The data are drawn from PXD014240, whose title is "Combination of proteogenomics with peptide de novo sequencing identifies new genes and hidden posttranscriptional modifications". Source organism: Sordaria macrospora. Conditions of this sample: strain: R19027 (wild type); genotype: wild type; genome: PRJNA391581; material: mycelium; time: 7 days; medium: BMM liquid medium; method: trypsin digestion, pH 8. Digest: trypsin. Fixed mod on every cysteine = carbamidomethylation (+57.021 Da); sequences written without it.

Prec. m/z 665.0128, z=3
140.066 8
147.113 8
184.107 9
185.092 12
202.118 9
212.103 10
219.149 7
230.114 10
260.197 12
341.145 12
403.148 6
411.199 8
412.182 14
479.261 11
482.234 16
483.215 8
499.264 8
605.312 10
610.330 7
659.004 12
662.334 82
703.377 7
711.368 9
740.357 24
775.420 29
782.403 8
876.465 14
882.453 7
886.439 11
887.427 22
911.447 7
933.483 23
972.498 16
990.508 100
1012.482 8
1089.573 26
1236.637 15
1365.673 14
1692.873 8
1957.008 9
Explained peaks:
147.113  y1
260.197  y2
605.312  y5
662.334  y6
775.420  y7
876.465  y8
933.483  y9
990.508  y10
1089.573  y11
1236.637  y12
1365.673  y13
1692.873  y17
882.453  y18²⁺
230.114  b2
972.498  y10-H2O
212.103  b2-H2O
341.145  b4-NH3
411.199  b5-H2O
412.182  b5-NH3
482.234  b6-H2O
483.215  b6-NH3
610.330  b7-H2O
740.357  b8-NH3
886.439  b9-H2O
887.427  b9-NH3
202.118  a2
659.004  parent-H2O³⁺
403.148  int. GSEE
Proposed peptide: QTAGAAKEFVGGTIGSEELK, 99%
Modified residues: none; Monoisotopic mass: 1992.0164 Da; Mass error: +0.1 ppm; Explained intensity: 84%; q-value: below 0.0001; Organism: Sordaria macrospora; Order not shown by the fragments: Q1-T2, G4-K7, S16-E18